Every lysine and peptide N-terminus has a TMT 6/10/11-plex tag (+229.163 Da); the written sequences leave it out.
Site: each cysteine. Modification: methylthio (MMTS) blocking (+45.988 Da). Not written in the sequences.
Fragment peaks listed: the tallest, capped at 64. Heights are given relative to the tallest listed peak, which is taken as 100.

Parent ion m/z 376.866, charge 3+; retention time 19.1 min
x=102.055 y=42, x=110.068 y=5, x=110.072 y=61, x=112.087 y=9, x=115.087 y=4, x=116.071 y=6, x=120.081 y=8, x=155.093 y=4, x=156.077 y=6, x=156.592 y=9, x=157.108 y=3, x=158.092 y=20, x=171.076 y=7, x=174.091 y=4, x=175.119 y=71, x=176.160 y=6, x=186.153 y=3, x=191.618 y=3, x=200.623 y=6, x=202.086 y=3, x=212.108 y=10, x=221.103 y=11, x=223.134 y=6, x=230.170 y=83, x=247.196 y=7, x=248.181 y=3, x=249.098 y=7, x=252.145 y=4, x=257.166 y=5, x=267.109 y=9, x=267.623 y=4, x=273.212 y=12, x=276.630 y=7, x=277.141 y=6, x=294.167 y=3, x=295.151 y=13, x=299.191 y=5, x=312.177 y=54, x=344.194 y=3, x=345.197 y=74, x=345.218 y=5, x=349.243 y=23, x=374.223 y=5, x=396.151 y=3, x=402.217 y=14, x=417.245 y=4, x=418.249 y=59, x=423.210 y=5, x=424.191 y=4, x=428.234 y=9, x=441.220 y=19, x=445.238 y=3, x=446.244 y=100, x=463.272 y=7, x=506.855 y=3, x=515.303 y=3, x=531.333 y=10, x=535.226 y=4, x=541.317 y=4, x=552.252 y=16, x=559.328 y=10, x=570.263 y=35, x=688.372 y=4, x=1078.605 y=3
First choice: DTIEEHR (99%)
PTMs: only the fixed ones
Formula: C44[13C]4H78N13[15N]O17
Bond coverage: 6 of 6
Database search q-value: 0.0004
Annotation: y1 (175.119), y2 (312.177), y2(2+) (156.592), y3 (441.220), y4 (570.263), b1 (345.197), b2 (446.244), b3 (559.328), b4 (688.372), y1-18 (157.108), y1-17 (158.092), y2-18 (294.167), y2-17 (295.151), y3-18 (423.210), y3-17 (424.191), y3-18(2+) (212.108), y4-18 (552.252), y4-18(2+) (276.630), b2-18 (428.234), b3-18 (541.317), a2 (418.249), a3 (531.333), internal EH-18 (249.098), internal EH (267.109), internal EEH (396.151), immonium E (102.055), immonium H (110.072), immonium R-17 (112.087), intact tag (230.170)

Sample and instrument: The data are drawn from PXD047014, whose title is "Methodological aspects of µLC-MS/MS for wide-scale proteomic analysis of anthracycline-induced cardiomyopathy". The sample derives from Oryctolagus cuniculus. Proteins were cut into peptides with trypsin. Setup: Q Exactive, HCD.